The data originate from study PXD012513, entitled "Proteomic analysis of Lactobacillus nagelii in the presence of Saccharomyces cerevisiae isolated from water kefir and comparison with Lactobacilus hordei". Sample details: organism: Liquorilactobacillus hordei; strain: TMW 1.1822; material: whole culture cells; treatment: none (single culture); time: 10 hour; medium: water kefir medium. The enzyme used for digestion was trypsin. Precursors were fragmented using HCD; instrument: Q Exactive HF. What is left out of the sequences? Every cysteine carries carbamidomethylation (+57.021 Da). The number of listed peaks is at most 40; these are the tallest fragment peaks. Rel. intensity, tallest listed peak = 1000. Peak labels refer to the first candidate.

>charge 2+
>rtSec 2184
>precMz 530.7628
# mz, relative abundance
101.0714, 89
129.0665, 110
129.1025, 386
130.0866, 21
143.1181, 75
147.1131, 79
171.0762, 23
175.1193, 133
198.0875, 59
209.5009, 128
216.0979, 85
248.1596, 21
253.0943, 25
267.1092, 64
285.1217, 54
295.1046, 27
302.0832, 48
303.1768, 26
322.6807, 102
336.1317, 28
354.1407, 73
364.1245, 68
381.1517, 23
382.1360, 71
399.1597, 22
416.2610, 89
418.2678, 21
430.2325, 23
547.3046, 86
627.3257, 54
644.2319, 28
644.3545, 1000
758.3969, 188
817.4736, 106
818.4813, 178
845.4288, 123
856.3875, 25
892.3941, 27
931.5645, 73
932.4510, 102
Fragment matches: 175.1193 -> y1 +R, 303.1768 -> y2 +Q, 416.2610 -> y3 +L, 547.3046 -> y4 +M, 644.3545 -> y5 +P, 322.6807 -> y5(2+), 758.3969 -> y6 +N, 845.4288 -> y7 +S, 129.0665 -> b2 +GA, 216.0979 -> b3 +S, 627.3257 -> y5-NH3, 198.0875 -> b3-H2O, 285.1217 -> b4-H2O, 399.1597 -> b5-H2O, 101.0714 -> a2
First choice: GASSNPMLQR - confident, 99%
Modifications: none
Calculated monoisotopic mass: 1059.5131 Da
Explained intensity: 56%
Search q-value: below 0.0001
Observed mass: 1059.511 Da
Residues whose order the peaks leave open: G1-A2